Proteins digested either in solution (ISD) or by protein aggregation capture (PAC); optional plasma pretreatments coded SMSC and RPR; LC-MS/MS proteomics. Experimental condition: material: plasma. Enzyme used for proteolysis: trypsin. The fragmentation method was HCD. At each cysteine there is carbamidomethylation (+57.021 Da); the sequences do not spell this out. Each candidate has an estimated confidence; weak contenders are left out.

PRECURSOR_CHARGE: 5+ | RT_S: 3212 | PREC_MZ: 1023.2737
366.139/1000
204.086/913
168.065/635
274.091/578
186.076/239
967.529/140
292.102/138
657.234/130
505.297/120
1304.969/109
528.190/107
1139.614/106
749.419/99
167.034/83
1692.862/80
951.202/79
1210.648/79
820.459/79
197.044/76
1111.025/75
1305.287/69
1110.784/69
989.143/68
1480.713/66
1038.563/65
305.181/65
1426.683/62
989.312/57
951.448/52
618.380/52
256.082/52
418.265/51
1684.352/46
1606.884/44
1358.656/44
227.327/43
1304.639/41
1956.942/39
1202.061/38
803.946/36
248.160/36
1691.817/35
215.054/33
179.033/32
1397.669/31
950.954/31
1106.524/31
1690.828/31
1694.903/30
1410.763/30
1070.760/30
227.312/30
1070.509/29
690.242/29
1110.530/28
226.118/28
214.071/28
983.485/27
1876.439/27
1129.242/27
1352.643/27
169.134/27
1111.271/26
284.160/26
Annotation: [(248.160, "y2 +TK"), (305.181, "y3 +G"), (418.265, "y4 +L"), (505.297, "y5 +S"), (618.380, "y6 +L"), (749.419, "y7 +M"), (820.459, "y8 +A"), (967.529, "y9 +F"), (1038.563, "y10 +A"), (1139.614, "y11 +T"), (1210.648, "y12 +A"), (1410.763, "y14 +SI"), (1606.884, "y16 +PV"), (803.946, "y16(2+)"), (168.065, "HexNAc-2H2O"), (186.076, "HexNAc-H2O"), (204.086, "HexNAc"), (366.139, "HexHexNAc"), (528.190, "Hex2HexNAc"), (1304.639, "Y4(3+)"), (1358.656, "Y5(3+)"), (1692.862, "Y1(2+)"), (284.160, "int SPV"), (1304.969, "Y4(3+) 13C")]
Best hit: QLAHQSNSTNIFFSPVSIATAFAMLSLGTK plus an N-glycan near 1931 Da; its composition is open (confidence 90%)